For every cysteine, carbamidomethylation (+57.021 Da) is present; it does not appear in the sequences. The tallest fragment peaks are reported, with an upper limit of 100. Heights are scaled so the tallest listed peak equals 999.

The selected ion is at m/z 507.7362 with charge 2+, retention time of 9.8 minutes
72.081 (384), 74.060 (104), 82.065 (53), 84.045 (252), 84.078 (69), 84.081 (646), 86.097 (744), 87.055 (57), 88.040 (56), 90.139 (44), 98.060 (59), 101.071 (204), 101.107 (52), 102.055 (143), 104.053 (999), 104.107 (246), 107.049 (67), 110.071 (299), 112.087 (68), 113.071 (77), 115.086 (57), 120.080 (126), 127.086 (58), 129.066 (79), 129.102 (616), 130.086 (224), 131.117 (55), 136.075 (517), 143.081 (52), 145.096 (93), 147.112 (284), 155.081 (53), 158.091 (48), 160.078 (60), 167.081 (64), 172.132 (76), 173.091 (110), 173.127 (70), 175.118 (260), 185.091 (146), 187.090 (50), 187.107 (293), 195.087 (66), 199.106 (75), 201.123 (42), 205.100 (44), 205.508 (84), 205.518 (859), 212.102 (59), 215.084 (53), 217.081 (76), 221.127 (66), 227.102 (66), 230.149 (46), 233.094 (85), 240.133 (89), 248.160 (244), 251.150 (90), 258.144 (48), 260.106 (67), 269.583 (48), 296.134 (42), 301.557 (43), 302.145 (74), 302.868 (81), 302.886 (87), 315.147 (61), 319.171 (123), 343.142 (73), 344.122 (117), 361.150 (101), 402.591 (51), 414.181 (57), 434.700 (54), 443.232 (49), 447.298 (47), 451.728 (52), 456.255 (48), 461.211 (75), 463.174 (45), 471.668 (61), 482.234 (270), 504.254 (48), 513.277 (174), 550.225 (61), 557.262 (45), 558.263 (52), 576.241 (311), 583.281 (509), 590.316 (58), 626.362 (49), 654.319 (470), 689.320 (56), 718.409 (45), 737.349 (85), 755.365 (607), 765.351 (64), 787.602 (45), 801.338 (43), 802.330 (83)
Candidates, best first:
1) AGMTATYGSR	0.99
Calculated mass: 1013.4600 Da | Error: -2.1 ppm | Explained intensity: 33% | Protein: Plakophilin-2 (Pkp2, Q9CQ73) | Residues: 113-122 | Residues whose order the peaks leave open: A1-G2, G8-S9
Peaks accounted for: imm(T) = 74.060, a2 = 101.071, imm(M) = 104.053, imm(R-NH3) = 112.087, b2 = 129.066, imm(Y) = 136.075, y1-NH3 = 158.091, y1 = 175.118, b3 = 260.106, y3-NH3 = 302.145, y3 = 319.171, b4-H2O = 343.142, b4 = 361.150, b5-H2O = 414.181, y8-H2O²⁺ = 434.700, y4 = 482.234, y5 = 583.281, y6 = 654.319, y7-H2O = 737.349, y7 = 755.365

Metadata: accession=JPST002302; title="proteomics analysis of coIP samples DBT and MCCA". Source species: Mus musculus. Co-immunoprecipitation proteomics from mouse hearts to examine interaction partners of BCKDH complex component DBT and of MCCA in wild type versus mitolnc-deficient mice. Specific antibody pull-downs are compared with IgG control pull-downs, with three biological replicates per group, each analysed as several runs. Experimental condition: treatment: anti-DBT antibody pull-down. Enzyme: trypsin. Which instrument and fragmentation? Q Exactive and HCD.